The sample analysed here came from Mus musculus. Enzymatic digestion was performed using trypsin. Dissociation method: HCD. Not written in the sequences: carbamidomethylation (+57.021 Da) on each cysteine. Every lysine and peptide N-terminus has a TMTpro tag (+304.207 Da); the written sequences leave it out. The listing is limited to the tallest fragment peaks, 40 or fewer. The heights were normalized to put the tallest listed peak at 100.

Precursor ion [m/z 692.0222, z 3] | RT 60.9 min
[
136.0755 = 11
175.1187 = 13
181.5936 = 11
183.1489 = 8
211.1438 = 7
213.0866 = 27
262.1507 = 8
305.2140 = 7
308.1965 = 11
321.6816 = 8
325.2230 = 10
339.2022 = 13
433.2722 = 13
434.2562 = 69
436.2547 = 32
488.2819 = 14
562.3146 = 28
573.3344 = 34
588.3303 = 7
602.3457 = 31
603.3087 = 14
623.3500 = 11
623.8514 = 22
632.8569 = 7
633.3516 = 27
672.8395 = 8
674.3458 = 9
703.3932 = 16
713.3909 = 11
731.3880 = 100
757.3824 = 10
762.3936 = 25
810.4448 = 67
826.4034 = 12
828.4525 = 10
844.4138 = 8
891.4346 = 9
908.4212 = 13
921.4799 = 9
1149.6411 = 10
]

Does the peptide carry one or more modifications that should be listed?
Yes. Modification entry: phosphorylation on S11.

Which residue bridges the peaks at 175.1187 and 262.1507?
The separation is 87.0320, consistent with serine (S) at residue mass 87.0320.

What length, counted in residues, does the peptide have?
Peptide length = 16 residues.

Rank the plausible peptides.
EPAEPPLQPAS(ph)PTLSR, 99%

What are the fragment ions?
175.1187 = y1, 183.1489 = int PL-CO, 211.1438 = int PL, 262.1507 = y2, 305.2140 = intact tag, 308.1965 = int PPL, 321.6816 = y6-H3PO4++, 339.2022 = int PLQ, 434.2562 = b1, 436.2547 = int PPLQ, 573.3344 = y5, 602.3457 = b3, 623.3500 = y12-H3PO4++, 703.3932 = a4, 731.3880 = b4, 908.4212 = y8

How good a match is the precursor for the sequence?
Expected m/z 692.0229; deviation -1.0 ppm.

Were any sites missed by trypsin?
The peptide contains none.